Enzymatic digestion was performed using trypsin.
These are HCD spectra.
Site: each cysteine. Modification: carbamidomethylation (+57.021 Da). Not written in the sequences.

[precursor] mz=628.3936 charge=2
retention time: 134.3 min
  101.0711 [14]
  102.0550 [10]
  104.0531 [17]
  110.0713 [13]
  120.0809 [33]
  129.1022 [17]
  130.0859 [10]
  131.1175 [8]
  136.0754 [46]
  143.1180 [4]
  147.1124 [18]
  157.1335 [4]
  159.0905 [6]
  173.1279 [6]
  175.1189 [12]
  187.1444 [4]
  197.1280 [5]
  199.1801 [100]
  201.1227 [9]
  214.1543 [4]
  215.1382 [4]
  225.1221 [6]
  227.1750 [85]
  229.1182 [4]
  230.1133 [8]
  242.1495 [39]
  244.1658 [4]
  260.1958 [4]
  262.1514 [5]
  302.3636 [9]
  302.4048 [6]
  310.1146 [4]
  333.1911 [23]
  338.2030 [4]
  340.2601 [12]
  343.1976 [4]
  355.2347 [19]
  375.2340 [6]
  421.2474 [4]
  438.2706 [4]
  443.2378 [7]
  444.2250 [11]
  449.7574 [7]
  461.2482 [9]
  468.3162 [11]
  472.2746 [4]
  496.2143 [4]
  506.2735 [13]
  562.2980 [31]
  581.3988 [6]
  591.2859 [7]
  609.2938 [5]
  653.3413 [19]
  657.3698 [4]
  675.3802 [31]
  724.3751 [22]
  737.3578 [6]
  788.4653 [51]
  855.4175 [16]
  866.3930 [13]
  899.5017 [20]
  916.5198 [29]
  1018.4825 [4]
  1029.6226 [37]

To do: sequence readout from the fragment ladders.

The 2+ precursor ion, m/z 628.3936, has neutral mass 1254.773 Da.

y ions read from the C-terminal end; the starting point is water plus a proton (19.018):
y1 147.1124: +128.0946 = K
y2 333.1911: +186.0787 = W
y3 461.2482: +128.0571 = Q
y4 562.2980: +101.0498 = T
y5 675.3802: +113.0822 = L/I
y6 788.4653: +113.0851 = L/I
y7 916.5198: +128.0545 = Q
Going from the last y ion to the whole peptide (MH+): 339.26 = residues left unassigned

We read the b series from the N-terminus, starting from a proton (1.007):
b2 227.1750: +226.1677 = a mass that would fit L/I + L/I
b3 340.2601: +113.0851 = L/I
b4 468.3162: +128.0561 = Q
b5 581.3988: +113.0826 = L/I

Sequence with mass gaps: [226.1677]LQLLTQWK. L stands for leucine or isoleucine, which have the same mass.

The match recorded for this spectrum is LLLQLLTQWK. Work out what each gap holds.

The gap of 226.1677 is LL, calculated 226.168.
The peptide's calculated mass is 1254.770 Da.

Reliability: 99%
Fragment ions: 147.1124 (y1 +K), 333.1911 (y2 +W), 461.2482 (y3 +Q), 562.2980 (y4 +T), 675.3802 (y5 +L), 788.4653 (y6 +L), 916.5198 (y7 +Q), 227.1750 (b2 +LL), 340.2601 (b3 +L), 468.3162 (b4 +Q), 581.3988 (b5 +L), 129.1022 (y1-H2O), 130.0859 (y1-NH3), 443.2378 (y3-H2O), 444.2250 (y3-NH3), 657.3698 (y5-H2O), 899.5017 (y7-NH3), 449.7574 (y7-H2O^2+), 199.1801 (a2), 187.1444 (LT-CO internal), 197.1280 (LT-H2O internal), 214.1543 (LQ-CO internal), 215.1382 (LT internal), 230.1133 (TQ internal), 242.1495 (LQ internal), 343.1976 (LTQ internal), 355.2347 (LLQ internal), 101.0711 (Imm-Q), 159.0905 (Imm-W)